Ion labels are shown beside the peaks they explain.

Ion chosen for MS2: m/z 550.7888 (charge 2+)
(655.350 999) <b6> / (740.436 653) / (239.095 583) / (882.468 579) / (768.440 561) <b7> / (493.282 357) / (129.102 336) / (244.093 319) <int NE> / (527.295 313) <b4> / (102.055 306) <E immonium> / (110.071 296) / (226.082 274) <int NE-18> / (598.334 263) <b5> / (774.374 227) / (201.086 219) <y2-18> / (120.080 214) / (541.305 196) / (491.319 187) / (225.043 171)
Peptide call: RQIEAGLNEA
How sure: 99%
Lower-ranked matches: -
Formula: C45H77N15O17; Bonds covered: 4 of 9; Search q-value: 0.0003; Termini: one end was not made by the enzyme; Residues the ladder does not order: R1-E4, N8-A10

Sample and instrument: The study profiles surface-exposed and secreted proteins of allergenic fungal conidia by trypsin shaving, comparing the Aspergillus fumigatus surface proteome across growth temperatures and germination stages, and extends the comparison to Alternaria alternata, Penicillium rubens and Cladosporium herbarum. Live conidia washed in ammonium bicarbonate, shaved with trypsin for 5 min, filtered and dried; secreted proteins purified by C4 SPE and digested. Nano-RSLC C18 reversed-phase, Q Exactive Plus/HF, positive mode, Top10 DDA with HCD. The peptides come from proteins digested with trypsin.